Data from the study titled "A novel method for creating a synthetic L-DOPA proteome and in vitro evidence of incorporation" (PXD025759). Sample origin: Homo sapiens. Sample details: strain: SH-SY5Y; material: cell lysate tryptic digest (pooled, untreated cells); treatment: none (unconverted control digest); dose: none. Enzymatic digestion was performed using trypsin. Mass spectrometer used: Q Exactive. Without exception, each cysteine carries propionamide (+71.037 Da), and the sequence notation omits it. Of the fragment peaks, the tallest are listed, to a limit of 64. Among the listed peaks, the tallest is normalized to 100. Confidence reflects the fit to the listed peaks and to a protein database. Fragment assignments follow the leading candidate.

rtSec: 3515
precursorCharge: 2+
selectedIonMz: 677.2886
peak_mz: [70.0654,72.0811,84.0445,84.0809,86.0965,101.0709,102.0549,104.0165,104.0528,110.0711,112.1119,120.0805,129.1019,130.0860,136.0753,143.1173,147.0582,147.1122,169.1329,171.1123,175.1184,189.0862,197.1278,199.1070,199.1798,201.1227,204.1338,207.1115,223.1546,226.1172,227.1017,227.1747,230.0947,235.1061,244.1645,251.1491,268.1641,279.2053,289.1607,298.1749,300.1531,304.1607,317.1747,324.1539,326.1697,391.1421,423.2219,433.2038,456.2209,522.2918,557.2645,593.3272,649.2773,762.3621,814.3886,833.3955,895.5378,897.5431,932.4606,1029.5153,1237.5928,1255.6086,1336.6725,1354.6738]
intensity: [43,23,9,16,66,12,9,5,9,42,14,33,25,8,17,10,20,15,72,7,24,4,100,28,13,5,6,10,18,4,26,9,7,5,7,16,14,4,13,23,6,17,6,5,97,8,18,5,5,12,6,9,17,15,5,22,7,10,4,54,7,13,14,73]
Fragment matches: K-NH3 immonium = 84.0809, M immonium = 104.0528, H immonium = 110.0711, F immonium = 120.0805, y1-H2O+ = 129.1019, y1-NH3+ = 130.0860, y1+ = 147.1122, y2+ = 204.1338, a2+ = 207.1115, b2+ = 235.1061, b3-H2O+ = 391.1421, y4+ = 456.2209, y5+ = 557.2645, y7+ = 814.3886
Peptide call: FSCMAWTHDGK - very likely
Mods: only the fixed ones | Formula: C59H84N16O17S2 | Precursor mass error: -1.1 ppm | Backbone bonds with an ion: 6 of 10 | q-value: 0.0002 | Protein: Prolyl endopeptidase (PREP, P48147) | Organism: Homo sapiens | Precursor neutral mass: 1352.563 Da | Order taken from the database: F1-S2, C3-M4, A5-W6, H8-D9